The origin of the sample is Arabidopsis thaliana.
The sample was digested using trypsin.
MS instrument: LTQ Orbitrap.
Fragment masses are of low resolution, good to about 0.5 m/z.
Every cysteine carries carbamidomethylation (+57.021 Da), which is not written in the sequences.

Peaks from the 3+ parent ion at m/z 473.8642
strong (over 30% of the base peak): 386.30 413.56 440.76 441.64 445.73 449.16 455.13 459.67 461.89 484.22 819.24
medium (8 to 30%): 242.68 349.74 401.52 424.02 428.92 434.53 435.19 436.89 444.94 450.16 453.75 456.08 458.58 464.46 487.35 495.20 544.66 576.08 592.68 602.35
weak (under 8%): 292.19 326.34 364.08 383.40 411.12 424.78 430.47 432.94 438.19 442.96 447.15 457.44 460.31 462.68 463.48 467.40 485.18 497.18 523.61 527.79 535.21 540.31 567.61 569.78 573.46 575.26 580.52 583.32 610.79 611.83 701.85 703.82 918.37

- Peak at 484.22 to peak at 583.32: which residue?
  Difference 99.10, in line with valine (V) (residue mass 99.07).

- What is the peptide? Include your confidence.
    ESDDFKDVAS[Phospho]AR (0.99)

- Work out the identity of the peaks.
  y(4)	484.22
y(4) 2+	242.68
y(5)	583.32
y(6) 2+	349.74
y(7) 2+	413.56
y(8) 2+	487.35
y(9) 2+	544.66
y(10) 2+	602.35
b(4)	447.15
y(4)-H3PO4	386.30
b(5)-H2O	576.08
b(8)-H2O 2+	459.67
b(9)-H2O 2+	495.20

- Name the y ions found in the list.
  y4, y5, y6, y7, y8, y9 and y10.

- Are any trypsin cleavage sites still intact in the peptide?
  1, located after K6.

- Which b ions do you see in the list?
  b4.

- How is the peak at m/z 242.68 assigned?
  The annotation at m/z 242.68 is y(4) 2+, which stands for the last 4 residues (ASAR), charge 2+.